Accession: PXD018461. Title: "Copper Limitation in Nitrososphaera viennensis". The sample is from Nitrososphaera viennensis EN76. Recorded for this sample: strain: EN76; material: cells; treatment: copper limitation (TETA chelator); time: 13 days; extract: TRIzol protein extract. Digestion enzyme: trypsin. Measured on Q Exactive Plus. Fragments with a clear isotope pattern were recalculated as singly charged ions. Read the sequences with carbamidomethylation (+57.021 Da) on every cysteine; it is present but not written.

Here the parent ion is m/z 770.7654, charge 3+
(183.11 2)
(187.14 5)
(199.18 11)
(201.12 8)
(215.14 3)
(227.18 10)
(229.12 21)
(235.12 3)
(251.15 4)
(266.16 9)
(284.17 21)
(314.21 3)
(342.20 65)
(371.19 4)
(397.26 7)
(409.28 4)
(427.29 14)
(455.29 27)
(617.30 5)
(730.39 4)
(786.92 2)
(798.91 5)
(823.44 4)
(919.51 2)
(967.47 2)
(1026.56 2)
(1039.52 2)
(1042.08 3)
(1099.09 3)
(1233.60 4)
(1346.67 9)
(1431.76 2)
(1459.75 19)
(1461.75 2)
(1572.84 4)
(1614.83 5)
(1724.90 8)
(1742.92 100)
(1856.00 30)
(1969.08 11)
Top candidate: LDLIIPHERLEEVNEILHK, probable
Monoisotopic mass: 2309.2743 Da | Precursor error: +0.0 ppm | Explained intensity: 80% | Protein: Nitrogen regulatory protein P-II (NVIE_014570, A0A060HJJ5)
Identified fragments:
- LI-CO internal, 199.18
- a2, 201.12
- LI internal, 227.18
- b2, 229.12
- PH internal, 235.12
- LH internal, 251.15
- y2-H2O, 266.16
- y2, 284.17
- a3, 314.21
- b3, 342.20
- y3, 397.26
- a4, 427.29
- b4, 455.29
- y13²⁺, 823.44
- y18²⁺, 1099.09
- y14-H2O, 1724.90
- y14, 1742.92
- y15, 1856.00
- y16, 1969.08